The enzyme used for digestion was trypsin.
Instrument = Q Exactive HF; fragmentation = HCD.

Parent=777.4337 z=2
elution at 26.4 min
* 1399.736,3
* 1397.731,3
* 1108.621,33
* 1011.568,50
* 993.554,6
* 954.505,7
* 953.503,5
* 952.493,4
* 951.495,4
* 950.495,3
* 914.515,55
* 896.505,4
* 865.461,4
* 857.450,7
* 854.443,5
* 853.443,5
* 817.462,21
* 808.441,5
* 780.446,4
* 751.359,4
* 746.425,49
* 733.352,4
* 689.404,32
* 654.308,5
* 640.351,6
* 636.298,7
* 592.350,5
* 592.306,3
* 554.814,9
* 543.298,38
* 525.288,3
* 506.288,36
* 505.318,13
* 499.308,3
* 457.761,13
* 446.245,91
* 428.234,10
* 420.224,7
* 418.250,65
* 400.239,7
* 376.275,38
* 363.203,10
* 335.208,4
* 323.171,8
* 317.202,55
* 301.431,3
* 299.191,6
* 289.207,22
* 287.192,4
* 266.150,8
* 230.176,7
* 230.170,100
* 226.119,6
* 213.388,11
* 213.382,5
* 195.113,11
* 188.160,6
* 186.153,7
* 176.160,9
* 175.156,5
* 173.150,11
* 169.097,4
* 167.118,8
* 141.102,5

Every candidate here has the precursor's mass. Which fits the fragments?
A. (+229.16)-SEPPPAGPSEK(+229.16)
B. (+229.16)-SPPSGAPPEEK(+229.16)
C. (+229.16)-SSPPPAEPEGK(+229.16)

A ((+229.16)-SEPPPAGPSEK(+229.16)). Count the b and y ions that match: 18 for A, 3 for B and 2 for C.

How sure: 99%
Interpreted peaks: 141.102 = PA-CO internal, 167.118 = PP-CO internal, 169.097 = PA internal, 195.113 = PP internal, 226.119 = PAG internal, 230.170 = cleaved tag, 266.150 = PPA internal, 289.207 = a1, 317.202 = b1, 323.171 = PPAG internal, 363.203 = PPPA internal, 376.275 = y1, 418.250 = a2, 420.224 = PPPAG internal, 428.234 = b2-H2O, 446.245 = b2, 457.761 = y7++, 505.318 = y2, 506.288 = y8++, 525.288 = b3-H2O, 543.298 = b3, 554.814 = y9++, 592.350 = y3, 640.351 = b4, 689.404 = y4, 746.425 = y5, 780.446 = a6, 808.441 = b6, 817.462 = y6, 865.461 = b7, 896.505 = y7-H2O, 914.515 = y7, 993.554 = y8-H2O, 1011.568 = y8, 1108.621 = y9